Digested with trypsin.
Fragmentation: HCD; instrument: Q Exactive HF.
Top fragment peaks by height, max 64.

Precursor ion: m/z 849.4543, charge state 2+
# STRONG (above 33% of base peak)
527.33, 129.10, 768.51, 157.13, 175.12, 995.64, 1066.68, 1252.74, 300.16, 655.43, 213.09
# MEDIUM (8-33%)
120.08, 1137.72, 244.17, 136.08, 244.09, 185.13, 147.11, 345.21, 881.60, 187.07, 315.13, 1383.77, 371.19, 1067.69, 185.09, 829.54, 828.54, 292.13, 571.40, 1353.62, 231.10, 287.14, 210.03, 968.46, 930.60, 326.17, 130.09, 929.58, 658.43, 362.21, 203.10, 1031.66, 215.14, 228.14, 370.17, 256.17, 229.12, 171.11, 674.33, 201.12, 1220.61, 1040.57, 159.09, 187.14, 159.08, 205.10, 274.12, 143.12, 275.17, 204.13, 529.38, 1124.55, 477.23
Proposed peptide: GEGAMDAANILKPALAR
Conf.: 0.99
Modified residues: none
Elemental formula: C72H124N22O23S
Theoretical neutral mass: 1696.8930 Da
Share of listed intensity explained: 41%
Order taken from the database: G1-E2, P13-A16
Assignments: 159.08 -> a2, 175.12 -> y1, 187.07 -> b2, 244.09 -> b3, 256.17 -> int ALA, 287.14 -> a4, 315.13 -> b4, 527.33 -> y5, 655.43 -> y6, 768.51 -> y7, 881.60 -> y8, 995.64 -> y9, 1066.68 -> y10, 1137.72 -> y11, 1252.74 -> y12, 1383.77 -> y13